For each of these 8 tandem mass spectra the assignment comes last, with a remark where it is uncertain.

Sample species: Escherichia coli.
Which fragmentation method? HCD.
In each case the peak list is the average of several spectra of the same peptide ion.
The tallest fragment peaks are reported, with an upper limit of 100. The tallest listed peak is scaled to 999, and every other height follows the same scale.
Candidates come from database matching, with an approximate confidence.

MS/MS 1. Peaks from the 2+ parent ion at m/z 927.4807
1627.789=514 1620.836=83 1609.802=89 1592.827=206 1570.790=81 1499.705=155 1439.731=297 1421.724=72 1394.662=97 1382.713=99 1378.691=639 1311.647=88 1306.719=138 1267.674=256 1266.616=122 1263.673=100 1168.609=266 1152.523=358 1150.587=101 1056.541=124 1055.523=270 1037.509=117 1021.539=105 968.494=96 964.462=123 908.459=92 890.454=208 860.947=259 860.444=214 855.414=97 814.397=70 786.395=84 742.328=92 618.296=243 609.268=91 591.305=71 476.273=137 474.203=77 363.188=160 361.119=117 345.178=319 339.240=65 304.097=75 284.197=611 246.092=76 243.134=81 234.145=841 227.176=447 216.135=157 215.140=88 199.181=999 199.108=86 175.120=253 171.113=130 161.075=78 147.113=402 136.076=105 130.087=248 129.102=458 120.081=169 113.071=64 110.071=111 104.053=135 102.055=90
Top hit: ILGMGDVLSLIEDIESK with a sodium ion in place of a proton (+21.982 Da); the site is not settled
Certainty: 99%
Protein match: Signal recognition particle protein (ffh, P0AGD7)
Position in protein: 294-310
Assignments:
* 102.055 = imm(E)
* 104.053 = imm(M)
* 129.102 = y1-H2O
* 130.087 = y1-NH3
* 147.113 = y1
* 171.113 = internal-LG
* 199.181 = a2
* 215.140 = internal-IE-CO
* 216.135 = y2-H2O
* 227.176 = b2
* 234.145 = y2
* 243.134 = internal-IE
* 246.092 = internal-GMG
* 284.197 = b3
* 304.097 = internal-MGD
* 345.178 = y3-H2O
* 361.119 = internal-GMGD
* 363.188 = y3
* 476.273 = y4
* 591.305 = y5
* 742.328 = y6
* 814.397 = y15++
* 855.414 = y7
* 968.494 = y8
* 1037.509 = y9-H2O
* 1055.523 = y9
* 1056.541 = y9 M+1
* 1150.587 = y10-H2O
* 1168.609 = y10
* 1263.673 = b12
* 1267.674 = y11
* 1378.691 = b13
* 1382.713 = y12
* 1421.724 = y13-H2O
* 1439.731 = y13
* 1592.827 = a15
* 1620.836 = b15
* 1627.789 = y15

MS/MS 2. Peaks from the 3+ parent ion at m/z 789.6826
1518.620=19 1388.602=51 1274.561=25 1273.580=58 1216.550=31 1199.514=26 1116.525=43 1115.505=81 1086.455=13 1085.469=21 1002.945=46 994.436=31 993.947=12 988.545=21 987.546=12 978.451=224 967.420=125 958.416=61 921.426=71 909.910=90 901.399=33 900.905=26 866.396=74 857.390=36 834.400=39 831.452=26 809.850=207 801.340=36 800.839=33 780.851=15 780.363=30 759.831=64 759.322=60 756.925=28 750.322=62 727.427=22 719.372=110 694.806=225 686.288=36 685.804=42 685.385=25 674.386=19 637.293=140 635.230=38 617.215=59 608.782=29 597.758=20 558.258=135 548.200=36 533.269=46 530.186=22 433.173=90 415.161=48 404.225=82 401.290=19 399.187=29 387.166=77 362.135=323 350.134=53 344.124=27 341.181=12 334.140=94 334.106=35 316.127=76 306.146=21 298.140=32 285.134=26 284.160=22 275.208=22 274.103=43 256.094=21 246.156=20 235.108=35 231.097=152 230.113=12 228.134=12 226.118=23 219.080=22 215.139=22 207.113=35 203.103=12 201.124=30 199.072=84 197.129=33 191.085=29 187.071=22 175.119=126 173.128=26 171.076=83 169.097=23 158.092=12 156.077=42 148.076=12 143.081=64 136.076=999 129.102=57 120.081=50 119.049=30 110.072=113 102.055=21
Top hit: ADYAD[Methyl]SLTENGTHGSDSVESAAR
Certainty: 75%
Other candidates: ADYADSLTE[Methyl]NGTHGSDSVESAAR, 20%
Protein match: Nucleoside diphosphate kinase (ndk, P0A763)
Position in protein: 105-127
Assignments under the best match:
* 102.055 = imm(E)
* 110.072 = imm(H)
* 136.076 = imm(Y)
* 143.081 = internal-AA
* 158.092 = y1-NH3
* 173.128 = internal-SL-CO
* 175.119 = y1
* 187.071 = b2
* 197.129 = internal-LT-H2O
* 201.124 = internal-SL
* 203.103 = internal-TE-CO
* 207.113 = internal-YA-CO
* 215.139 = internal-LT
* 230.113 = internal-SAA
* 231.097 = internal-TE
* 235.108 = internal-YA
* 246.156 = y2
* 350.134 = b3
* 404.225 = y4
* 533.269 = y5
* 558.258 = y11++
* 608.782 = y12++
* 637.293 = y13++
* 685.804 = y14-NH3++
* 686.288 = b13-H2O++
* 719.372 = y7
* 750.322 = b7
* 800.839 = y16-NH3++
* 801.340 = y16-NH3++ M+1
* 834.400 = y8
* 857.390 = y17-NH3++
* 900.905 = y18-NH3++
* 901.399 = y18-NH3++ M+1
* 921.426 = y9
* 978.451 = y10
* 1115.505 = y11
* 1116.525 = y11 M+1
* 1216.550 = y12
* 1273.580 = y13

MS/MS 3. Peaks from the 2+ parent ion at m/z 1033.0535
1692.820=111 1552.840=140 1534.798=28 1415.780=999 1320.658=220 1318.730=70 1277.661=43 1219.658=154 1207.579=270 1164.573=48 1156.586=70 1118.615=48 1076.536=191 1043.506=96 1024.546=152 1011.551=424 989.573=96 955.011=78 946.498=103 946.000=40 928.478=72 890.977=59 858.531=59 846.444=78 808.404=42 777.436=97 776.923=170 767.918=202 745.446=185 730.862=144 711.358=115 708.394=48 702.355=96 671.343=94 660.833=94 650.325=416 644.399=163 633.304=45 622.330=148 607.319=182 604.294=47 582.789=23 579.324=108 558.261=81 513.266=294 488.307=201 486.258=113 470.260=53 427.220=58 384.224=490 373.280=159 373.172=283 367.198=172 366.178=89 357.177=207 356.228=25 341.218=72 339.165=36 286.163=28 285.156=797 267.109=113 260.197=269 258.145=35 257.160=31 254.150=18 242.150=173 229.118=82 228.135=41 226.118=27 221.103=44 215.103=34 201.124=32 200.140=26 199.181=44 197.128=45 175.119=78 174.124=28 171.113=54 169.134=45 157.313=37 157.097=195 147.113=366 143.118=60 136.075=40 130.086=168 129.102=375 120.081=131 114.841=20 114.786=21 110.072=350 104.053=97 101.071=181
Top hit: [Carbamyl]-IQVEHPVTEMITGVDLIK
Certainty: 99%
PTMs: carbamylation on the N-terminus
Protein match: Biotin carboxylase (accC, P24182)
Position in protein: 293-310
Assignments:
* 101.071 = imm(Q)
* 104.053 = imm(M)
* 110.072 = imm(H)
* 129.102 = a1
* 130.086 = y1-NH3
* 147.113 = y1
* 157.097 = b1
* 169.134 = internal-PV-CO
* 197.128 = internal-PV
* 200.140 = internal-QV-CO
* 201.124 = internal-VT
* 215.103 = internal-VD
* 228.135 = internal-QV
* 229.118 = internal-VE
* 257.160 = a2
* 258.145 = internal-TGV
* 260.197 = y2
* 267.109 = internal-EH
* 285.156 = b2
* 286.163 = b2 M+1
* 339.165 = internal-QVE-H2O
* 356.228 = a3
* 357.177 = internal-QVE
* 366.178 = internal-VEH
* 367.198 = b3-NH3
* 373.172 = internal-TGVD
* 373.280 = y3
* 384.224 = b3
* 427.220 = internal-PVTE
* 488.307 = y4
* 513.266 = b4
* 558.261 = internal-PVTEM
* 604.294 = b10++
* 622.330 = a5
* 633.304 = b5-NH3
* 644.399 = y6
* 650.325 = b5
* 660.833 = b11++
* 671.343 = internal-PVTEMI
* 702.355 = b12-H2O++
* 708.394 = y13++
* 711.358 = b12++
* 730.862 = b13-H2O++
* 745.446 = y7
* 767.918 = y14-H2O++
* 776.923 = y14++
* 777.436 = y14++ M+1
* 846.444 = b7
* 858.531 = y8
* 890.977 = y16++
* 946.000 = y17-H2O++
* 946.498 = y17-NH3++
* 955.011 = y17++
* 989.573 = y9
* 1024.546 = precursor-NH3++
* 1076.536 = b9
* 1118.615 = y10
* 1207.579 = b10
* 1219.658 = y11
* 1318.730 = y12
* 1320.658 = b11
* 1415.780 = y13
* 1552.840 = y14
* 1692.820 = b15

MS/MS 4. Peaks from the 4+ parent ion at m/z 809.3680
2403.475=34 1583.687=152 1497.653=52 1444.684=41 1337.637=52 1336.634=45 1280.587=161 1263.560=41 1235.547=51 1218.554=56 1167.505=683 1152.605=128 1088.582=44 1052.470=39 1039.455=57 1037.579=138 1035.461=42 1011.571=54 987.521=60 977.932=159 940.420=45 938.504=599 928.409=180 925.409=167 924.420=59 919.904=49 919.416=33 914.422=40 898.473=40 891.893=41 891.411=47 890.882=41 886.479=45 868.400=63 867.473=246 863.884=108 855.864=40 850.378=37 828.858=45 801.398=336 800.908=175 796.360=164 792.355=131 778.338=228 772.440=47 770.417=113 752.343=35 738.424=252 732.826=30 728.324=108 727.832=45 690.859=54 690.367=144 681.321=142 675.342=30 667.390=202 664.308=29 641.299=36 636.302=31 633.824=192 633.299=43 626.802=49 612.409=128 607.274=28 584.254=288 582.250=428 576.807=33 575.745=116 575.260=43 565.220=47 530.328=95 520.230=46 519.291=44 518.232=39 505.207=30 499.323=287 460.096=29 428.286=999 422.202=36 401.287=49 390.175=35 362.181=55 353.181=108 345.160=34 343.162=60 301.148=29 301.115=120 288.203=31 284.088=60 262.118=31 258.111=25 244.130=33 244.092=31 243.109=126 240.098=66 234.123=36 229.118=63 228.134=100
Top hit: GANFDKYAGQDIVSNASC[Glutathione]TTNC[Carbamidomethyl]LAPLAK
Certainty: 99%
PTMs: glutathionylation on C18 and carbamidomethylation on C22
Protein match: Glyceraldehyde-3-phosphate dehydrogenase A (gapA, P0A9B2)
Position in protein: 133-160
Assignments:
* 229.118 = internal-DI
* 234.123 = internal-NF-CO
* 243.109 = b3
* 244.092 = internal-QD
* 244.130 = internal-DK
* 262.118 = internal-NF
* 301.115 = internal-GQD
* 301.148 = internal-VSN
* 345.160 = internal-C[Carbamidomethyl]LA
* 362.181 = a4
* 390.175 = b4
* 428.286 = y4
* 499.323 = y5
* 505.207 = b5
* 518.232 = b10-NH3++
* 575.260 = b11-H2O++
* 575.745 = b11-NH3++
* 584.254 = b11++
* 612.409 = y6
* 633.299 = b6
* 681.321 = b13-H2O++
* 772.440 = y7
* 792.355 = y12++
* 796.360 = b7
* 850.378 = b8-NH3
* 886.479 = y8
* 924.420 = b9
* 928.409 = y15++
* 977.932 = y16++
* 987.521 = y9
* 1035.461 = b10-NH3
* 1052.470 = b10
* 1088.582 = y10
* 1167.505 = b11
* 1263.560 = b12-NH3
* 1280.587 = b12
* 1583.687 = y12

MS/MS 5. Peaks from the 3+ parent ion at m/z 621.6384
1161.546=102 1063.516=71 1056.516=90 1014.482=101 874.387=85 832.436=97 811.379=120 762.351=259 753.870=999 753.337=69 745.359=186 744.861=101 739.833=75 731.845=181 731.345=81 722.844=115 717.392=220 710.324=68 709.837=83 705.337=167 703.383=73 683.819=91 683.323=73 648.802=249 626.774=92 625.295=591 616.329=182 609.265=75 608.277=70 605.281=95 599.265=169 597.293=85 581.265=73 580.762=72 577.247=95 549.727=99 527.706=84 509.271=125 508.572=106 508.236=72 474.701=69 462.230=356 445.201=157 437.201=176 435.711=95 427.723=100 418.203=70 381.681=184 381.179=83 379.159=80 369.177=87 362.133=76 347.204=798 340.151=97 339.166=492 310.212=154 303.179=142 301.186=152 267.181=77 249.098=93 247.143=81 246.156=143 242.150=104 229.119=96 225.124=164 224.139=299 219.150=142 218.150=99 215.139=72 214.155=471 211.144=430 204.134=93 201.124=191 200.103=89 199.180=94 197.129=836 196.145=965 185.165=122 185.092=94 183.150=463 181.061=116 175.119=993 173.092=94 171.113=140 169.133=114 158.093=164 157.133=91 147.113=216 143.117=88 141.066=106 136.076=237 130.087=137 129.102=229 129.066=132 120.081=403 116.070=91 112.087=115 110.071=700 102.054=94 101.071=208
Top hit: QLDPLVVGQEHYDTAR with a sodium ion in place of a proton (+21.982 Da); the site is not settled
Certainty: 99%
Protein match: ATP synthase subunit beta (atpD, P0ABB4)
Position in protein: 344-359
Assignments:
* 101.071 = a1
* 110.071 = imm(H)
* 112.087 = imm(R-NH3)
* 136.076 = imm(Y)
* 158.093 = y1-NH3
* 173.092 = internal-TA
* 175.119 = y1
* 183.150 = internal-PL-CO
* 201.124 = internal-LD-CO
* 211.144 = internal-PL
* 214.155 = a2
* 224.139 = b2-H2O
* 225.124 = b2-NH3
* 229.119 = internal-LD
* 242.150 = b2
* 246.156 = y2
* 310.212 = internal-PLV
* 339.166 = b3-H2O
* 340.151 = b3-NH3
* 347.204 = y3
* 381.681 = y6++
* 437.201 = b4-NH3
* 445.201 = y4-NH3
* 462.230 = y4
* 549.727 = y9++
* 599.265 = y10++
* 625.295 = y5
* 648.802 = y11++
* 705.337 = y12++
* 744.861 = y13-H2O++
* 745.359 = y13-NH3++
* 753.870 = y13++
* 762.351 = y6
* 811.379 = y14++

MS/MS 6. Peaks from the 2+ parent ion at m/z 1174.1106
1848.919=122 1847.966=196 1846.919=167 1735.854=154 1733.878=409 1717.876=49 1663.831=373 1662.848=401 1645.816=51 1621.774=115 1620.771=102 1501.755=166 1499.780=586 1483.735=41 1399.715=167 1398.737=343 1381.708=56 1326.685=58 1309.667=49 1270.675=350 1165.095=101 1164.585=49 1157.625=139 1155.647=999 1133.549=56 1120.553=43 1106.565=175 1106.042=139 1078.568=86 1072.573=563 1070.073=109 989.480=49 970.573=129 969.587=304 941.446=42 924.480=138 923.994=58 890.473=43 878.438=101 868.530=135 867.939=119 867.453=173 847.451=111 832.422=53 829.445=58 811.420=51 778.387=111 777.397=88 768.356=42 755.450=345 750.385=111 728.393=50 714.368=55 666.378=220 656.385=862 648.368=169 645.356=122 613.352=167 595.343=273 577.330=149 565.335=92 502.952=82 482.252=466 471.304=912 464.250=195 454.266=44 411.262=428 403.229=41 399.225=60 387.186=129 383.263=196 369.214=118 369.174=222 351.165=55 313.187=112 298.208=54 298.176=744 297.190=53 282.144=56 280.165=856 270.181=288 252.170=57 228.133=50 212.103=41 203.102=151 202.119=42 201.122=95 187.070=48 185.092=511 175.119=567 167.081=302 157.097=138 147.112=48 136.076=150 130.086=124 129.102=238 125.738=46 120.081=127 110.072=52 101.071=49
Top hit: TTPSIIAYTQ[Deamidated]DGETLVGQPAKR
Certainty: 99%
PTMs: deamidation on Q10
Protein match: Chaperone protein DnaK (dnaK, P0A6Y8)
Position in protein: 35-56
Assignments:
* 101.071 = imm(Q)
* 129.102 = internal-VG-CO
* 136.076 = imm(Y)
* 157.097 = internal-VG
* 175.119 = y1
* 185.092 = b2-H2O
* 187.070 = internal-GE
* 201.122 = internal-SI
* 203.102 = b2
* 270.181 = internal-LVG
* 280.165 = internal-PSI-H2O
* 282.144 = b3-H2O
* 297.190 = internal-PAK
* 298.176 = internal-PSI
* 298.208 = internal-IIA
* 369.174 = b4-H2O
* 387.186 = b4
* 399.225 = internal-TPSI
* 411.262 = internal-PSII
* 471.304 = y4
* 482.252 = b5-H2O
* 595.343 = b6-H2O
* 613.352 = b6
* 645.356 = internal-PSIIAY
* 656.385 = y6
* 666.378 = b7-H2O
* 755.450 = y7
* 829.445 = b8-H2O
* 832.422 = y15++
* 847.451 = b8
* 867.939 = y16++
* 868.530 = y8
* 924.480 = y17++
* 969.587 = y9
* 1155.647 = y11
* 1165.095 = precursor-H2O++
* 1270.675 = y12
* 1381.708 = y13-H2O
* 1399.715 = y13
* 1483.735 = y14-NH3
* 1645.816 = y15-H2O
* 1663.831 = y15
* 1847.966 = y17

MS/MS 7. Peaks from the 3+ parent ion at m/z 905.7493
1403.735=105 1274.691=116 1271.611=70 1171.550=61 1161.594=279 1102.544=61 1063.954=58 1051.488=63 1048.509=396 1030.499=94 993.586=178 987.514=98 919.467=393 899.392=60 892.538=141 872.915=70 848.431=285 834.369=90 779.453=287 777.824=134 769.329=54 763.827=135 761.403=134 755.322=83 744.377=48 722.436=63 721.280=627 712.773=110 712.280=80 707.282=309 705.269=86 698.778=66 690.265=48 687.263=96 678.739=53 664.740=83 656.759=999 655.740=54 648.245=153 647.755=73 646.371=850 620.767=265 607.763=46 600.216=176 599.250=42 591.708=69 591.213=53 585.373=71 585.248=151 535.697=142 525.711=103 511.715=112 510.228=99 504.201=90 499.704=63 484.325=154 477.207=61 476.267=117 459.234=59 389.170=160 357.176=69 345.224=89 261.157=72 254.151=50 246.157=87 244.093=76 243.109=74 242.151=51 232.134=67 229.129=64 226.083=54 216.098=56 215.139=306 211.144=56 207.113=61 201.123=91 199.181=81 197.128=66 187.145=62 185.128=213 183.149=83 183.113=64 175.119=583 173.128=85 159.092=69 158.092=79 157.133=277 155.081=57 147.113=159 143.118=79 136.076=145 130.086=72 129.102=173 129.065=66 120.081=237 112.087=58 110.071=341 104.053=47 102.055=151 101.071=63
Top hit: IENQEGLNNFDEILEASDGIMVAR, carrying a potassium ion in place of a proton (+37.956 Da) at an undetermined site
Certainty: 99%
Protein match: Pyruvate kinase I (pykF, P0AD61)
Position in protein: 221-244
Assignments:
* 101.071 = imm(Q)
* 102.055 = imm(E)
* 104.053 = imm(M)
* 112.087 = imm(R-NH3)
* 120.081 = imm(F)
* 158.092 = y1-NH3
* 175.119 = y1
* 215.139 = a2
* 229.129 = y2-NH3
* 246.157 = y2
* 345.224 = y3
* 357.176 = b3
* 459.234 = y4-NH3
* 476.267 = y4
* 646.371 = y6
* 744.377 = y7-NH3
* 761.403 = y7
* 848.431 = y8
* 919.467 = y9
* 1030.499 = y10-H2O
* 1048.509 = y10
* 1161.594 = y11
* 1274.691 = y12
* 1403.735 = y13

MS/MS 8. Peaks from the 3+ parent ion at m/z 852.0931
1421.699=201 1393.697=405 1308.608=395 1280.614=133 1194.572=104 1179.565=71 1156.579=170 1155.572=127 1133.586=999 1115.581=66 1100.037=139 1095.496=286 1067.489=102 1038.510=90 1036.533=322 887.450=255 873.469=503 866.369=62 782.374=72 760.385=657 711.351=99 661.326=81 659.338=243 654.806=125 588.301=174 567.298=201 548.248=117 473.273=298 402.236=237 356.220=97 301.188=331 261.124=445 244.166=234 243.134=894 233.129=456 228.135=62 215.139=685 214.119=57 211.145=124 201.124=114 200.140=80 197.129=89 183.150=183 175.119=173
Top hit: IELSSAQQTDVNLPYITADATGPK and a sodium ion in place of a proton (+21.982 Da), position not fixed by the fragments
Certainty: 99%
Protein match: Chaperone protein DnaK (dnaK, P0A6Y8)
Position in protein: 271-294
Assignments:
* 183.150 = internal-LP-CO
* 201.124 = internal-LS
* 211.145 = internal-LP
* 214.119 = internal-VN
* 215.139 = a2
* 228.135 = y5-H2O++
* 233.129 = internal-PY-CO
* 243.134 = b2
* 244.166 = y2
* 261.124 = internal-PY
* 301.188 = y3
* 356.220 = b3
* 402.236 = y4
* 473.273 = y5
* 567.298 = y11++
* 588.301 = y6
* 659.338 = y7
* 661.326 = internal-PYITAD
* 760.385 = y8
* 873.469 = y9
* 1036.533 = y10
* 1067.489 = a10
* 1095.496 = b10
* 1100.037 = y21++
* 1115.581 = y11-H2O
* 1133.586 = y11
* 1156.579 = y22++
* 1194.572 = b11
* 1280.614 = a12
* 1308.608 = b12
* 1393.697 = a13
* 1421.699 = b13